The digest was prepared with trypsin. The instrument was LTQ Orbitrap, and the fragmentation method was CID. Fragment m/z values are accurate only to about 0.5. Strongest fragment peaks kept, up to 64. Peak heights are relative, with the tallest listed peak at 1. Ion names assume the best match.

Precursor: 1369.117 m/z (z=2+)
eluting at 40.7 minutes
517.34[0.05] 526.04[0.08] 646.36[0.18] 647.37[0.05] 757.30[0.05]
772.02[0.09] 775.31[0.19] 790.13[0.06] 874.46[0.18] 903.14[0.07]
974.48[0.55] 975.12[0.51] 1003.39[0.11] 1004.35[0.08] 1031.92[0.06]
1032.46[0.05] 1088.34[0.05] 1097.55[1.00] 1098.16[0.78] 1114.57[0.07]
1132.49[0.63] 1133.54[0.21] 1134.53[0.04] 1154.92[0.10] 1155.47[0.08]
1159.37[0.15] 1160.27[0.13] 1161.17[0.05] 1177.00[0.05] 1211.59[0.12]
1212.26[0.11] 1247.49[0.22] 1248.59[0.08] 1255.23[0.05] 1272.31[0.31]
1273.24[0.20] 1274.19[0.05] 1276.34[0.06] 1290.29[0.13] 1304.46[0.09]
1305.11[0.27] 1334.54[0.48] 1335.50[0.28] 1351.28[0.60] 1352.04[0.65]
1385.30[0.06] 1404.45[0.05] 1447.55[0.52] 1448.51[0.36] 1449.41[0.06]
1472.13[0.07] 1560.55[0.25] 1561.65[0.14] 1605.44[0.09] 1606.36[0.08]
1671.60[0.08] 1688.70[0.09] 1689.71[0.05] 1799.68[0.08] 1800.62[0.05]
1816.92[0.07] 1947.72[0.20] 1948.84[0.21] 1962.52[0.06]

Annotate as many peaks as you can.
y4 517.34
b5-18 526.04
y5 646.36
y5 M+1 647.37
y6-18 757.30
b7-18 or y13-18(2+) 772.02
y6 775.31
b7 790.13
y7 874.46
b8-18 903.14
y16(2+) 974.48
y8 1003.39
y8 M+1 1004.35
y17(2+) 1031.92
y18(2+) 1097.55
y9-18 1114.57
y9 1132.49
y9 M+1 1133.54
y19(2+) 1154.92
b10-18 1159.37
y20(2+) 1211.59
y10 1247.49
y10 M+1 1248.59
b11-18 1272.31
b11-18 M+1 1273.24
y21(2+) 1276.34
b11 1290.29
y22(2+) 1304.46
y11 1334.54
y11 M+1 1335.50
y12 1447.55
y12 M+1 1448.51
y13 1560.55
y13 M+1 1561.65
b14 1605.44
b14 M+1 1606.36
y14-17 1671.60
y14 1688.70
y14 M+1 1689.71
y15-17 1799.68
y15-17 M+1 1800.62
y15 1816.92
y16 1947.72
y16 M+1 1948.84
b17 1962.52

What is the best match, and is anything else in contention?
EGEIDMDMQQILSDEEVEEKDVR - secure

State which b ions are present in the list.
b7, b11, b14 and b17.

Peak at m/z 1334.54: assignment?
The ion at m/z 1334.54 is y11, corresponding to the last 11 residues (SDEEVEEKDVR), charge 1+.

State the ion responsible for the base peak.
For m/z 1097.55, the assignment is y18(2+): the last 18 residues (MDMQQILSDEEVEEKDVR), charge 2+.